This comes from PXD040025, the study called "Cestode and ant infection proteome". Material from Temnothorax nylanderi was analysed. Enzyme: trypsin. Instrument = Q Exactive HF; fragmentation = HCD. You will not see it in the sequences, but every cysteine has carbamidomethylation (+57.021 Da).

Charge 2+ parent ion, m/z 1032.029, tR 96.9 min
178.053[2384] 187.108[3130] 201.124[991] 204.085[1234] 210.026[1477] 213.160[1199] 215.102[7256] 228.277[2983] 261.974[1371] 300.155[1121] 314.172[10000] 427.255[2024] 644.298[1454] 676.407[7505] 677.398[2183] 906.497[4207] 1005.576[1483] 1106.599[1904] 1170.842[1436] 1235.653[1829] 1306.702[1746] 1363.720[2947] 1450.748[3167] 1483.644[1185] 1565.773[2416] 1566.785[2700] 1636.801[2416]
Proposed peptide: DVVIADSGAETVTEPFSVVK
Reliability: secure
Elemental formula: C91H147N21O33 | Calculated monoisotopic mass: 2062.0470 Da | Matched intensity: 79% | Backbone bonds with an ion: 12 of 19 | Observed mass: 2062.043 Da
Peak assignments: a2 = 187.108 | internal TV = 201.124 | internal VI = 213.160 | b2 = 215.102 | internal IAD = 300.155 | b3 = 314.172 | b4 = 427.255 | y6 = 676.407 | y8 = 906.497 | y9 = 1005.576 | y10 = 1106.599 | y11 = 1235.653 | y12 = 1306.702 | y13 = 1363.720 | y14 = 1450.748 | y15 = 1565.773 | y15 iso1 = 1566.785 | y16 = 1636.801